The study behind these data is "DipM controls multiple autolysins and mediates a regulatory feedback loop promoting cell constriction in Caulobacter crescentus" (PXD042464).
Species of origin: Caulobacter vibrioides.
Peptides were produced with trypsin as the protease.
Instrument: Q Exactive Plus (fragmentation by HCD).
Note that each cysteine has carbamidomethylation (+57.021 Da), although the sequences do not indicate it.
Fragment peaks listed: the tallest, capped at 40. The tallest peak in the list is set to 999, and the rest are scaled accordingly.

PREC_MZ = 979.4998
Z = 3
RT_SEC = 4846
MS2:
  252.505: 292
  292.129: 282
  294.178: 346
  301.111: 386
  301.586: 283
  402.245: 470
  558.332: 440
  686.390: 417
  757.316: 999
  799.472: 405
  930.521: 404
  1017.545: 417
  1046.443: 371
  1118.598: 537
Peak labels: 1118.598 [y10] | 402.245 [y3] | 558.332 [y5] | 686.390 [y6] | 1017.545 [y9] | 799.472 [y7] | 930.521 [y8] | 1046.443 [b10] | 292.129 [int(YQ)]
Hits:
1. FAAPGEQVMDPITAYQVTSMLQGVVQR 90%
PTMs: none | Chemical formula: C129H206N34O40S2 | Monoisotopic mass: 2935.4572 Da | Matched intensity: 62% | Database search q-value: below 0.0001 | From protein: Penicillin-binding protein 1A (pbpY, A0A0H3C958) | Protein positions: 616-642 | Stretches of unproven order: F1-D10, P11-V17, G23-V24, V25-R27